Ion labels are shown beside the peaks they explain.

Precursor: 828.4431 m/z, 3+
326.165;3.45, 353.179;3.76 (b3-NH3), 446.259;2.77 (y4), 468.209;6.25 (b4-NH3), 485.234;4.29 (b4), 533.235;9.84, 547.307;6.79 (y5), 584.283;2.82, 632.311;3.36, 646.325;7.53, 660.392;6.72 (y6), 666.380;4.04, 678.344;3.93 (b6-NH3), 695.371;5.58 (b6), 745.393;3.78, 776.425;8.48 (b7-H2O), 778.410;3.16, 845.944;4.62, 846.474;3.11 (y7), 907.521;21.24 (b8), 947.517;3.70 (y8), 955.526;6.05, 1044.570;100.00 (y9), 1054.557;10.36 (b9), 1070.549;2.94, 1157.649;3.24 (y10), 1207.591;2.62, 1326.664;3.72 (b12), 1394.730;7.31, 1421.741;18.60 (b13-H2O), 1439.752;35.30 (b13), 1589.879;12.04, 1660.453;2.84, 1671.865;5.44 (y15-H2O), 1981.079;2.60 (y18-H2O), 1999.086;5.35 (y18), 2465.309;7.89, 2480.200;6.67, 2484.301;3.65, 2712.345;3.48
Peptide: QLQDPLVIM[Oxidation]TGNIPTWLTELGK (confidence 99%)
Calculated mass: 2482.3141 Da | Intensity explained: 73% | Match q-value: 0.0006 | From protein: E3 ubiquitin-protein ligase TRIP12 (Trip12, G5E870) | Organism: Mus musculus

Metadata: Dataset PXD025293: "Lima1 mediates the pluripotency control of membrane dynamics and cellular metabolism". The sample was sourced from Mus musculus. Recorded for this sample: treatment: proximity-dependent biotinylation of Lima1 interactors; extract: anti-biotin antibody enrichment of biotinylated peptides. The sample was digested using trypsin. Instrument = timsTOF Pro. Where isotope peaks gave a fragment's charge, it was converted to its singly charged m/z.